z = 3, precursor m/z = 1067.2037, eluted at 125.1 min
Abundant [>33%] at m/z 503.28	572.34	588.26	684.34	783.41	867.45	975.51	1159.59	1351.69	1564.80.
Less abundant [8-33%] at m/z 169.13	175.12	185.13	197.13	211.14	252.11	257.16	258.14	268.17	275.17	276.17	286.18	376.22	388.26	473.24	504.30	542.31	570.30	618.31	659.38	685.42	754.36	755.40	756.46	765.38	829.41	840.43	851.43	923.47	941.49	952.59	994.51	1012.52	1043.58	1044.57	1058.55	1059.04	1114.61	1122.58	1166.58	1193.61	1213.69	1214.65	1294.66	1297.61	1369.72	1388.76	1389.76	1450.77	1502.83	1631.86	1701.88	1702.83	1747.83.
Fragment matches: 257.16 y2-H2O, 258.14 y2-NH3, 268.17 int(PVA), 275.17 y2, 376.22 y3, 572.34 y5, 685.42 y6, 754.36 b7, 756.46 y7, 867.45 b8, 952.59 y9, 1166.58 b11, 1297.61 b12
Rank 1: HGINNAFLPMAMGAGM[Oxidation]TSAIMNPVALPVTQK via the M+1 peak (prob. 90%)
Mods: oxidation on M16 | Calculated monoisotopic mass: 3197.5858 Da | Matched intensity: 26% | Backbone bonds with an ion: 10 of 30 | Precursor neutral mass: 3198.589 Da (M+1 peak) | Order not fixed by the main ion series: H1-F7, P9-A11, G13-N22, P23-V24, P27-V28, Q30-K31

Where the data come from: The study covers Alteromonas macleodii and Ruegeria pomeroyi DSS-3. Sample conditions: strain: DSS-3; material: cells; medium: glucose + acetate. Protease used: trypsin. Tandem mass spectra were obtained on Orbitrap Fusion.